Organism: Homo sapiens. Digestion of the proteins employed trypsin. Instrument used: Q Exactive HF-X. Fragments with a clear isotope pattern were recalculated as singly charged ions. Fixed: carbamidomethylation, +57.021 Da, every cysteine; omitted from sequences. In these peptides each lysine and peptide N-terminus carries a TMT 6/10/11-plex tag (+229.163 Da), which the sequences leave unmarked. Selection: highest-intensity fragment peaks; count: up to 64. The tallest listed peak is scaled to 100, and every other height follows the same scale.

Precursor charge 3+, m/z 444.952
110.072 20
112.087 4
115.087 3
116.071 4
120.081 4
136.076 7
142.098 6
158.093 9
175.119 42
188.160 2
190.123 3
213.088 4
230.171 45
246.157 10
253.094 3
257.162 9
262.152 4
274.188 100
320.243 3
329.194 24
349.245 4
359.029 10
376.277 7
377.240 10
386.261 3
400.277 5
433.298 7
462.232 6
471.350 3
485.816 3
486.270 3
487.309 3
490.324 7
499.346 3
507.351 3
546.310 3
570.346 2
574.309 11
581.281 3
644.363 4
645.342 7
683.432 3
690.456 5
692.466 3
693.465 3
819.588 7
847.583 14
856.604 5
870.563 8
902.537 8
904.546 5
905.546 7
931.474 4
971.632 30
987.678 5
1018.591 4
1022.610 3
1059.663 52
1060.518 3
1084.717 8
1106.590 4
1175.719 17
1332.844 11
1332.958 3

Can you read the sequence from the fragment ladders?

Precursor m/z = 444.952, charge = 3+, neutral mass = 1331.834 Da.

y ions: C-terminus first, starting mass water plus a proton (19.018):
y1 175.119: +156.101 = R
y2 274.188: +99.069 = V
y4 486.270: +212.082 = a gap (could be D + P, in either order)
From the last y ion to the whole peptide (MH+): 846.57 = an unresolved gap

b ions in order from the N-terminus, measured from a proton (1.007):
b1 377.240: +376.233 = F with the terminal +229.16
b2 490.324: +113.084 = L/I
b3 847.583: +357.259 = K(+229.16)
b5 1059.663: +212.080 = a gap (could be D + P, in either order)
Remaining mass between the last b ion and MH+ - H2O: 255.17 = a gap (could be R + V, in either order)

From these steps alone: FLK<gap 212.080>VR. L is written for L/I.

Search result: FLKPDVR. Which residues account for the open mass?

- PD: calculated 212.080, observed 212.080
The peptide's calculated mass is 1331.833 Da.

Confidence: confident, 98%
Assignments:
- 112.087: Imm-R-NH3
- 120.081: Imm-F
- 158.093: y1-NH3
- 175.119: y1
- 213.088: int PD
- 230.171: cleaved tag
- 257.162: y2-NH3
- 274.188: y2
- 349.245: a1
- 377.240: b1
- 471.350: int LK
- 486.270: y4
- 490.324: b2
- 570.346: int KPD
- 683.432: int LKPD
- 819.588: a3
- 847.583: b3
- 1059.663: b5
- 1332.844: prec